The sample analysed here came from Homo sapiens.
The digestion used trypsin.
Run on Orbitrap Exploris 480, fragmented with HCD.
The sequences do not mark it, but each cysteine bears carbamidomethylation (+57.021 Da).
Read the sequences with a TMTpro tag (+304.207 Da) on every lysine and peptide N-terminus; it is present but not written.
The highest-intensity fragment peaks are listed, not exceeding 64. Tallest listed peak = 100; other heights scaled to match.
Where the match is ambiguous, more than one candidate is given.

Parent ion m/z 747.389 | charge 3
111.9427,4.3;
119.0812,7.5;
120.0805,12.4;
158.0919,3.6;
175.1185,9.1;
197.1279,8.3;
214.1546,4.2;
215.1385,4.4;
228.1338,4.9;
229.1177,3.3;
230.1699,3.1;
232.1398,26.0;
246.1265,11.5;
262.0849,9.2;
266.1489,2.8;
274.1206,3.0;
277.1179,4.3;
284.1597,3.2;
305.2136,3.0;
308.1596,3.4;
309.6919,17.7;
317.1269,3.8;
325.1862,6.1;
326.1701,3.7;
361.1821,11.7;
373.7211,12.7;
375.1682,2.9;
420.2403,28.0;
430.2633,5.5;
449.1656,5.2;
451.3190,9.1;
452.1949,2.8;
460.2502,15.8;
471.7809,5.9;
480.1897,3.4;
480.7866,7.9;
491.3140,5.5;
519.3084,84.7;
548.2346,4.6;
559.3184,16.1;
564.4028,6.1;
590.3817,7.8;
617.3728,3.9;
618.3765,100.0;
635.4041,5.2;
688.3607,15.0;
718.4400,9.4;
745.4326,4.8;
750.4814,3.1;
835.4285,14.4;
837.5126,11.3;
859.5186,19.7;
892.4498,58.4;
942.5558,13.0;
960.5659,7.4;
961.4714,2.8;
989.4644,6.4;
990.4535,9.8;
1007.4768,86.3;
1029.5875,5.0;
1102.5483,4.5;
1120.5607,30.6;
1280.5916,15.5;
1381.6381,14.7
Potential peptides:
* DVVQITCLDGFEVVEGR, probability 99%
Calculated monoisotopic mass: 2239.1479 Da
Explained intensity: 81%
Cleavages seen: 15 of 16
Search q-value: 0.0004
Species: Homo sapiens
Order not fixed by the main ion series: Q4-I5
Labelled peaks: 120.0805 is imm F, 158.0919 is y(1)-NH3, 175.1185 is y(1), 197.1279 is IT-H2O internal, 215.1385 is IT internal, 228.1338 is VQ internal, 229.1177 is LD internal, 232.1398 is y(2), 246.1265 is CL-CO internal, 262.0849 is TC internal, 274.1206 is CL internal, 277.1179 is FE internal, 305.2136 is tag ion, 361.1821 is y(3), 375.1682 is ITC internal, 420.2403 is b(1), 449.1656 is DGFE internal, 460.2502 is y(4), 491.3140 is a(2), 519.3084 is b(2), 559.3184 is y(5), 590.3817 is a(3), 618.3765 is b(3), 688.3607 is y(6), 835.4285 is y(7), 859.5186 is b(5), 892.4498 is y(8), 942.5558 is b(6)-H2O, 960.5659 is b(6), 989.4644 is y(9)-H2O, 990.4535 is y(9)-NH3, 1007.4768 is y(9), 1102.5483 is y(10)-H2O, 1120.5607 is y(10), 1280.5916 is y(11), 1381.6381 is y(12)